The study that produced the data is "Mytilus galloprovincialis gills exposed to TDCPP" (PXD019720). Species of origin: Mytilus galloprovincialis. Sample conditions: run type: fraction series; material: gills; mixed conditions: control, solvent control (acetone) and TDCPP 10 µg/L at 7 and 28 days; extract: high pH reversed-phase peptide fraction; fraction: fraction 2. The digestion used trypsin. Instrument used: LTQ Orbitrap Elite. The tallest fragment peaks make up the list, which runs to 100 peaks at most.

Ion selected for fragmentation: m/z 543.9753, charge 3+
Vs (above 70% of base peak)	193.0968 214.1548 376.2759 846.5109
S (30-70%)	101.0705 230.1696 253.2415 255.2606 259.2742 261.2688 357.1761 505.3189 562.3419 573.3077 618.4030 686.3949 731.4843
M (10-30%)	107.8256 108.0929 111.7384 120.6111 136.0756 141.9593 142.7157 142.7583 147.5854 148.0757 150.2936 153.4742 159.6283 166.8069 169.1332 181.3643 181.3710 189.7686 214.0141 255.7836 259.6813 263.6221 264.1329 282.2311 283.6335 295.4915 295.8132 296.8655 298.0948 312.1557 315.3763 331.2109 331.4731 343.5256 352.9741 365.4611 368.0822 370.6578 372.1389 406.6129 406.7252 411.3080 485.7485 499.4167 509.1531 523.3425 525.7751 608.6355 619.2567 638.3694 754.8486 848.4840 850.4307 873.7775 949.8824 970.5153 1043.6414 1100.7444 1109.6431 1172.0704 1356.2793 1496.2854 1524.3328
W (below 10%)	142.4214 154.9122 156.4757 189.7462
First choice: [TMT6plex]-EVDIPEGVGEK[TMT6plex], probability 90%
Modified residues: a TMT 6/10/11-plex tag on the N-terminus and a TMT 6/10/11-plex tag on K11
Error: +0.8 ppm
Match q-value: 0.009
Species: Mytilus galloprovincialis
Measured neutral mass: 1628.904 Da
Annotated peaks:
y1 376.2759
y2 505.3189
y3 562.3419
y4^2 331.2109
b3 573.3077
b4 686.3949
intact tag 230.1696